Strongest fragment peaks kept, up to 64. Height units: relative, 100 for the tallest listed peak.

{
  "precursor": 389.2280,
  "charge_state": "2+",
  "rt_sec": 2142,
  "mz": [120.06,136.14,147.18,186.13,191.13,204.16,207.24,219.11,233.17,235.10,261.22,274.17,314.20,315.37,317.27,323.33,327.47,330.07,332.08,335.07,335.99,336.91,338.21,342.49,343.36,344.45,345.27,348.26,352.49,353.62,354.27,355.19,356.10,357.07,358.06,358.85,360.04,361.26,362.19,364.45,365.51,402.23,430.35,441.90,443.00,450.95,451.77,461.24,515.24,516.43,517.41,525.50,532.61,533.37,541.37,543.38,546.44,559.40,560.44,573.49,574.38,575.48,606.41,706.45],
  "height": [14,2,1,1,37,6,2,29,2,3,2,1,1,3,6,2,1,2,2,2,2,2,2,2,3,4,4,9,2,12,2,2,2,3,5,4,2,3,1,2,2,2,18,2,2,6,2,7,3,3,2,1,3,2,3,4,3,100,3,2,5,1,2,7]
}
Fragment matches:
- y2 +GK, 204.16
- y3 +L, 317.27
- y4 +L, 430.35
- y5 +E, 559.40
- y6 +F, 706.45
- y6²⁺, 353.62
- b2 +AF, 219.11
- b3 +E, 348.26
- b4 +L, 461.24
- b5 +L, 574.38
- y5-H2O, 541.37
- a2, 191.13
- imm(F), 120.06
- y5 M+1, 560.44
- b5 M+1, 575.48
Call: AFELLGK
Chance of being right: 50%
Competing matches: AFELIGK (50%)
The sequence fits with Ile and with Leu.

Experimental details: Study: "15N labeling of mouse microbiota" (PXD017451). Sample details: organism: Mus musculus gut microbiota; material: stool; treatment: 15N-labelled diet; mixture: labelled sample plus unlabelled day 0 reference. The peptides result from digestion with trypsin. Instrument = LTQ Orbitrap Elite; fragmentation = CID. The fragment scans are low resolution (about ±0.5 m/z).